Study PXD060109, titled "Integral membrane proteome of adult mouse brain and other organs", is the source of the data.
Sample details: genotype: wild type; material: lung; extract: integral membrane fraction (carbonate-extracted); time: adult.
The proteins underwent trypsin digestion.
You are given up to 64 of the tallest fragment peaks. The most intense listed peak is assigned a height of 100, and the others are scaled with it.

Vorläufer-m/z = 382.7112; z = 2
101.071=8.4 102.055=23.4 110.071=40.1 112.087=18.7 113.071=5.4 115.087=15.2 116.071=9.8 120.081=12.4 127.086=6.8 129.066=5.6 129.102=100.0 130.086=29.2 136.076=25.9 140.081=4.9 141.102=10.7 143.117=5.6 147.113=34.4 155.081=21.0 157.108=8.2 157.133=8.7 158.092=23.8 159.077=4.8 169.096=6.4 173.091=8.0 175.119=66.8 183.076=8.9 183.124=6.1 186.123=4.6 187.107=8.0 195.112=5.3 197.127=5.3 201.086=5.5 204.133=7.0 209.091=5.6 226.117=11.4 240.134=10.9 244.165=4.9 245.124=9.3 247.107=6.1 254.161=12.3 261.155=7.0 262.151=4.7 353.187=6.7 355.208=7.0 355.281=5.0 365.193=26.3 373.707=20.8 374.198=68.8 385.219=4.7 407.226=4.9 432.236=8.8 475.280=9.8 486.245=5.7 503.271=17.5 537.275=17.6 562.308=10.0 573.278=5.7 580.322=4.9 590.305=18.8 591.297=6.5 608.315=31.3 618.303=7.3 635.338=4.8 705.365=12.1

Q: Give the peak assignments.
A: 175.119 = y1+, 262.151 = y2+, 537.275 = y5+, 608.315 = y6+, 432.236 = b4+, 503.271 = b5+, 590.305 = b6+, 157.108 = y1-H2O+, 158.092 = y1-NH3+, 245.124 = y2-NH3+, 486.245 = b5-NH3+, 573.278 = b6-NH3+, 475.280 = a5+, 562.308 = a6+, 373.707 = prec-H2O++, 374.198 = prec-NH3++, 112.087 = immonium R-NH3, 120.081 = immonium F

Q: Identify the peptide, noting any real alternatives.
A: RAGFASR, probability 99%

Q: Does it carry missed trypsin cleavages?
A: Cleavage was missed after R1, for a total of 1.